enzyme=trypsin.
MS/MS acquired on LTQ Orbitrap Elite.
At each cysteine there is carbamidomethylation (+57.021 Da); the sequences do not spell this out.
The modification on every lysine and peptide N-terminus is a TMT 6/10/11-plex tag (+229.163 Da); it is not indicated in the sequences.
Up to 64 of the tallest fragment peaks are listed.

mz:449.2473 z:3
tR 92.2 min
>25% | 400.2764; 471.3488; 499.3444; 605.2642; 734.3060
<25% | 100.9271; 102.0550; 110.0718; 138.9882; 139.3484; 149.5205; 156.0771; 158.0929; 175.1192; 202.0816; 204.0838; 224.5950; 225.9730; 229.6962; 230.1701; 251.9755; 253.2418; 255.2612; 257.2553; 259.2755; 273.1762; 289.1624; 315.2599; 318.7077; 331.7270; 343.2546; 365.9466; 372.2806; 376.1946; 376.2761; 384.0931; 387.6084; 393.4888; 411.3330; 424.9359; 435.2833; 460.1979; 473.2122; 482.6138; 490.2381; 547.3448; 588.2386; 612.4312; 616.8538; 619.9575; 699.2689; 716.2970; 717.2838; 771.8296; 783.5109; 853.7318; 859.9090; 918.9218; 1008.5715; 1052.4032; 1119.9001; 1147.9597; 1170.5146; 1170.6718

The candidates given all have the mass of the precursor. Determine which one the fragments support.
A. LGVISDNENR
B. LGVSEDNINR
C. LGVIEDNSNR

LGVIEDNSNR, candidate C. Ion matches (b and y): 7 for A, 5 for B and 10 for C.

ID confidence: 99%
Assigned peaks: 102.06 (E immonium), 158.09 (y1-NH3), 175.12 (y1), 202.08 (NS internal), 230.17 (cleaved tag), 289.16 (y2), 315.26 (a1), 343.25 (b1), 372.28 (a2), 376.19 (y3), 400.28 (b2), 471.35 (a3), 473.21 (y4-NH3), 490.24 (y4), 499.34 (b3), 588.24 (y5-NH3), 605.26 (y5), 612.43 (b4), 716.30 (y6-H2O), 717.28 (y6-NH3), 734.31 (y6)